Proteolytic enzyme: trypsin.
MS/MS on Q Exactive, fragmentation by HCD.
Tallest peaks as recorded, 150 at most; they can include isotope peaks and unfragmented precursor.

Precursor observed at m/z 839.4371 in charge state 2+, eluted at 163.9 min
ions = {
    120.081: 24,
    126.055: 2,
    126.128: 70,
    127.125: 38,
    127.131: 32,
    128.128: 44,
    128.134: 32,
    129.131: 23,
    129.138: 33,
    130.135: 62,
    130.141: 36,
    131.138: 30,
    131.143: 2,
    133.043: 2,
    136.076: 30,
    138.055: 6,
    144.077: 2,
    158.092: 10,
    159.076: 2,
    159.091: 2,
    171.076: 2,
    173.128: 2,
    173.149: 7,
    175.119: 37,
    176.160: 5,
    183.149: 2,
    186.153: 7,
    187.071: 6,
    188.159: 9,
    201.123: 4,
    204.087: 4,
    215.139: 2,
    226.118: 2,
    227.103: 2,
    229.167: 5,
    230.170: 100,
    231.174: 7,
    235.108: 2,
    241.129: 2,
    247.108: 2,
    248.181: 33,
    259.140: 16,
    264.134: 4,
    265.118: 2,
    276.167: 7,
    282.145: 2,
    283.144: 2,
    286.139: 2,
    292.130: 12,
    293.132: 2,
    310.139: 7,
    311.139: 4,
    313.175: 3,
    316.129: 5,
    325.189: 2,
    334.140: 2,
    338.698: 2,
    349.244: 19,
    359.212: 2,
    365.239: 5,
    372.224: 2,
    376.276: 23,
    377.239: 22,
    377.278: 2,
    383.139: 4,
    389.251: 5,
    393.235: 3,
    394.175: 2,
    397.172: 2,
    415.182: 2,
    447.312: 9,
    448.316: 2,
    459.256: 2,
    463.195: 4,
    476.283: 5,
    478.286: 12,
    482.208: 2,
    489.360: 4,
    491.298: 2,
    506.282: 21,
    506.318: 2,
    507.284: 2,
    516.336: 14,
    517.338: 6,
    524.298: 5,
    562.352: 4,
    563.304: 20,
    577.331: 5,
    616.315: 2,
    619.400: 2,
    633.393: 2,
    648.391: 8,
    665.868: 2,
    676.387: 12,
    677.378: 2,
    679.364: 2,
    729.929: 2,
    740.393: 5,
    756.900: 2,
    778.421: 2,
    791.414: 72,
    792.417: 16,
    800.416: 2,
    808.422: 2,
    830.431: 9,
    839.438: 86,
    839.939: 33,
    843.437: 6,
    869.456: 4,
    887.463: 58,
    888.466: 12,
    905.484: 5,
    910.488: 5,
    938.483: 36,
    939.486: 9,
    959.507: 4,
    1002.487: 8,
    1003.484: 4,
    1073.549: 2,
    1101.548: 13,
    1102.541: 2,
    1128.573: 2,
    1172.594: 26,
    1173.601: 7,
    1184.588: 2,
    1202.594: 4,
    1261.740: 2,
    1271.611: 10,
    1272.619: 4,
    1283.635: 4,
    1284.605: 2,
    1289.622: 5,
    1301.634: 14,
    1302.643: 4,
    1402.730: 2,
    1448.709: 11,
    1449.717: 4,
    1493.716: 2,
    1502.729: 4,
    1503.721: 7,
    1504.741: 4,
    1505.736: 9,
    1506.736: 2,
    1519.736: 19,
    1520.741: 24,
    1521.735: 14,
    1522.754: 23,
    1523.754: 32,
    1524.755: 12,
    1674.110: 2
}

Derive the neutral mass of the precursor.
Applying (m/z − 1.00728) × 2 yields 1676.860 Da.

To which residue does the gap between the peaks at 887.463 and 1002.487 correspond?
Taking the difference yields 115.024, in agreement with aspartate (D), residue mass 115.027.

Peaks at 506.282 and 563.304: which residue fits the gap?
The observed gap, 57.022, agrees with the residue mass of glycine (G), 57.021.

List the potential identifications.
[TMT6plex]-FEGIDFYTSITR
Estimated confidence: 0.99

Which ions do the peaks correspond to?
120.081 → imm(F)
126.128 → reporter
127.125 → reporter
127.131 → reporter
128.128 → reporter
128.134 → reporter
129.131 → reporter
129.138 → reporter
130.135 → reporter
130.141 → reporter
131.138 → reporter
131.143 → reporter
136.076 → imm(Y)
158.092 → y1-NH3
159.076 → int(EG-CO)
173.128 → int(SI-CO)
175.119 → y1
187.071 → int(EG)
201.123 → int(SI)
215.139 → int(IT)
230.170 → whole tag
231.174 → whole tag 13C
247.108 → int(YT-H2O)
259.140 → y2-NH3
265.118 → int(YT)
276.167 → y2
283.144 → int(FY-CO)
286.139 → int(GID)
311.139 → int(FY)
349.244 → a1
372.224 → y3-NH3
377.239 → b1
389.251 → y3
415.182 → int(EGID)
459.256 → y4-NH3
476.283 → y4
478.286 → a2
506.282 → b2
507.284 → b2 13C
563.304 → b3
577.331 → y5
648.391 → a4
676.387 → b4
740.393 → y6
791.414 → b5
792.417 → b5 13C
830.431 → precursor-H2O²⁺
839.438 → precursor²⁺
839.939 → precursor²⁺ 13C
869.456 → y7-H2O
887.463 → y7
888.466 → y7 13C
910.488 → a6
938.483 → b6
939.486 → b6 13C
1002.487 → y8
1003.484 → y8 13C
1073.549 → a7
1101.548 → b7
1102.541 → b7 13C
1172.594 → y10
1173.601 → y10 13C
1184.588 → b8-H2O
1202.594 → b8
1271.611 → b9-H2O
1272.619 → b9-H2O 13C
1283.635 → y11-H2O
1284.605 → y11-NH3
1289.622 → b9
1301.634 → y11
1302.643 → y11 13C

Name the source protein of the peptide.
Heat shock 70 kDa protein 1A (HSPA1A, P0DMV8), residues 288 to 299.

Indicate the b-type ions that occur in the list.
b1, b2, b3, b4, b5, b6, b7, b8 and b9.